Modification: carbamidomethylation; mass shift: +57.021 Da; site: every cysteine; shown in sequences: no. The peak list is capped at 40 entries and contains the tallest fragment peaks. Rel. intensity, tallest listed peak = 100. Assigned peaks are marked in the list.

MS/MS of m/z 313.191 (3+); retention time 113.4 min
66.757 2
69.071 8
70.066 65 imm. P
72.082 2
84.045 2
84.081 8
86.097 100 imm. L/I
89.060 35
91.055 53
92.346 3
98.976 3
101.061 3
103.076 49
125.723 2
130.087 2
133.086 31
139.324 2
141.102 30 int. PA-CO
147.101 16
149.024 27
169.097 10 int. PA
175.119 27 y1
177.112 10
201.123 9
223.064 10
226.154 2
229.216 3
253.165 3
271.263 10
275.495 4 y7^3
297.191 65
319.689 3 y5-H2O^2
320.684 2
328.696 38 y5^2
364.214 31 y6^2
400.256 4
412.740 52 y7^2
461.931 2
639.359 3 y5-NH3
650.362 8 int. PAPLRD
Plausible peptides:
  IPAPLRDR	95%
Theoretical neutral mass: 936.5505 Da
Matched intensity: 50%
Bonds covered: 4 of 7
Species: Helicobacter pylori
Order not fixed by the main ion series: P4-D7

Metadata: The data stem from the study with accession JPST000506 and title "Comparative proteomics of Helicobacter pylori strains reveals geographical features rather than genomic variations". Experimental condition: organism: Helicobacter pylori. The digestion used trypsin.